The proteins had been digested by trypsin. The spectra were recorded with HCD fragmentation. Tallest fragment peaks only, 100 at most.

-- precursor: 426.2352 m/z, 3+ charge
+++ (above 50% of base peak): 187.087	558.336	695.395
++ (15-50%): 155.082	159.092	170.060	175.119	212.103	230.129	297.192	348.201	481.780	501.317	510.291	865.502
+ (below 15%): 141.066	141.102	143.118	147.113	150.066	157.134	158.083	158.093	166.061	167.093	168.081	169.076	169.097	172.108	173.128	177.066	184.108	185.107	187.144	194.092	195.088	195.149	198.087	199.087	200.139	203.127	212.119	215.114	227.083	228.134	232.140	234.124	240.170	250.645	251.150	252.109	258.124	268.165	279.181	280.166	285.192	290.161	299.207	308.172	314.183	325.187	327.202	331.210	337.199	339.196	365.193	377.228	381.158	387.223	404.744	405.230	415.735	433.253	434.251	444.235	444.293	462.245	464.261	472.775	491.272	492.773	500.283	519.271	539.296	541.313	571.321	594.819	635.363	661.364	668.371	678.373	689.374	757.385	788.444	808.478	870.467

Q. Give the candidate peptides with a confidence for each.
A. AWGPGLHGGIVGR
ID confidence: 99%
Could also be: none close

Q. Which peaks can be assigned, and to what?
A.
* 175.119 = y1
* 232.140 = y2
* 331.210 = y3
* 444.293 = y4
* 501.317 = y5
* 558.336 = y6
* 695.395 = y7
* 348.201 = y7++
* 808.478 = y8
* 404.744 = y8++
* 865.502 = y9
* 433.253 = y9++
* 481.780 = y10++
* 510.291 = y11++
* 258.124 = b2
* 158.093 = y1-NH3
* 215.114 = y2-NH3
* 314.183 = y3-NH3
* 541.313 = y6-NH3
* 678.373 = y7-NH3
* 594.819 = y12-NH3++
* 230.129 = a2
* 155.082 = int GP
* 167.093 = int HG-CO
* 195.088 = int HG
* 212.103 = int GPG
* 228.134 = int GGI
* 251.150 = int LH
* 252.109 = int HGG
* 268.165 = int PGL
* 308.172 = int GLH
* 325.187 = int GPGL
* 327.202 = int GGIV
* 365.193 = int GLHG
* 462.245 = int PGLHG
* 519.271 = int PGLHGG
* 159.092 = W immonium

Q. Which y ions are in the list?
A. y1, y2, y3, y4, y5, y6, y7, y8, y9, y10 and y11.

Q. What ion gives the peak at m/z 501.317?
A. Peak at m/z 501.317, assigned y5: the last 5 residues (GIVGR), charge 1+.

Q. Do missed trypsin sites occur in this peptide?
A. No.